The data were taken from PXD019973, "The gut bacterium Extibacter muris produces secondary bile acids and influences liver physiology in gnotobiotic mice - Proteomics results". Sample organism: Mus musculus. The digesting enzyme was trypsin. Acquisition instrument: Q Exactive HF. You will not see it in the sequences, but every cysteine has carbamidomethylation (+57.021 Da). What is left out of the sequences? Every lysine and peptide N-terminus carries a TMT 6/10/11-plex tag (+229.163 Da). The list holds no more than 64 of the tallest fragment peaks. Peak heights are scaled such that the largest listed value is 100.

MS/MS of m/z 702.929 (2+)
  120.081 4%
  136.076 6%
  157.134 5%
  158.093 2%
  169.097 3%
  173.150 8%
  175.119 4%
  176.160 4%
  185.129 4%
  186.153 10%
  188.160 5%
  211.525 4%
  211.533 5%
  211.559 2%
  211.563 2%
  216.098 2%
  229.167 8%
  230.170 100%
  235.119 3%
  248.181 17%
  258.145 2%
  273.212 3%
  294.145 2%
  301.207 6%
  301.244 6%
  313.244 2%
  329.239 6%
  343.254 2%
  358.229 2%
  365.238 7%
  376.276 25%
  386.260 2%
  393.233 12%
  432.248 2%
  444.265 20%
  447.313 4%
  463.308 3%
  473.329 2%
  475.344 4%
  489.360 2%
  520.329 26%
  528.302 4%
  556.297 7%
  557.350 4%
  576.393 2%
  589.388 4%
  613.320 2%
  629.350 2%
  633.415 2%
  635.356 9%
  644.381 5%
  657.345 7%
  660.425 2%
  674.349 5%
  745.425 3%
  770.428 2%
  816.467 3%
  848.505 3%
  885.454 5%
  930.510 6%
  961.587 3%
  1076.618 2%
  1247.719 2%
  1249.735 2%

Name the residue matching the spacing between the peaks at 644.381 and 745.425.
A difference of 101.044 is observed; it matches threonine (T), residue mass 101.048.

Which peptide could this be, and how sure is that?
VDLSTANVK
Estimated probability: 99%

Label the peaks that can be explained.
376.276 [y1], 475.344 [y2], 589.388 [y3], 660.425 [y4], 848.505 [y6], 961.587 [y7], 1076.618 [y8], 329.239 [b1], 444.265 [b2], 557.350 [b3], 644.381 [b4], 745.425 [b5], 816.467 [b6], 930.510 [b7], 301.244 [a1], 230.170 [tag ion]

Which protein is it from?
Small ribosomal subunit protein mS31 (Mrps31, Q61733), residues 97 to 105.

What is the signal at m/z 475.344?
The ion observed at m/z 475.344 is y2. It represents the last 2 residues (VK), charge 1+.